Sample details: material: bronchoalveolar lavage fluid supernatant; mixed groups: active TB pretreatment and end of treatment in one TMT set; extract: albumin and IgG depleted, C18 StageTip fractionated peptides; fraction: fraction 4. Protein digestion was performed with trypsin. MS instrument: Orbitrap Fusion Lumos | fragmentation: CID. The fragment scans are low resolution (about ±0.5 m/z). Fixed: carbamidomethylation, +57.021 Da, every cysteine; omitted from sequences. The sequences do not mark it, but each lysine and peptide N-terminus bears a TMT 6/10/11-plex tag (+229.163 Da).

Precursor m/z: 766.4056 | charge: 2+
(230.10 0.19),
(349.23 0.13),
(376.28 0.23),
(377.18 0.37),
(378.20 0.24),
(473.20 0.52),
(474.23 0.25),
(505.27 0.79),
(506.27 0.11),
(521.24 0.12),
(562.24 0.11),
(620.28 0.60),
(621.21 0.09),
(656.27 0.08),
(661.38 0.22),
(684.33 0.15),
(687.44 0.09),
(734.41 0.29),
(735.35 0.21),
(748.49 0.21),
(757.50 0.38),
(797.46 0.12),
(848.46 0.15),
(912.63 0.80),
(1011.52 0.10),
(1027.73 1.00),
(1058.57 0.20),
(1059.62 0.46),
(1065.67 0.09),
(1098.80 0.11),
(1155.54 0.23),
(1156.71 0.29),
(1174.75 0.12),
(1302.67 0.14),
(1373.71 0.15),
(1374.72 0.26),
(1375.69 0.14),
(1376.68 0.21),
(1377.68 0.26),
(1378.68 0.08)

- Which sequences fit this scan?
  1) FGSYLDDEK (confidence 99%)

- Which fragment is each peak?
  349.23	a1
376.28	y1
377.18	b1
505.27	y2
521.24	b3
620.28	y3
621.21	y3 M+1
684.33	b4
735.35	y4
757.50	p-H2O^2
797.46	b5
848.46	y5
912.63	b6
1011.52	y6
1155.54	y8

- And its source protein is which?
  Alpha-1-acid glycoprotein 2 (ORM2, P19652), residues 130 to 138.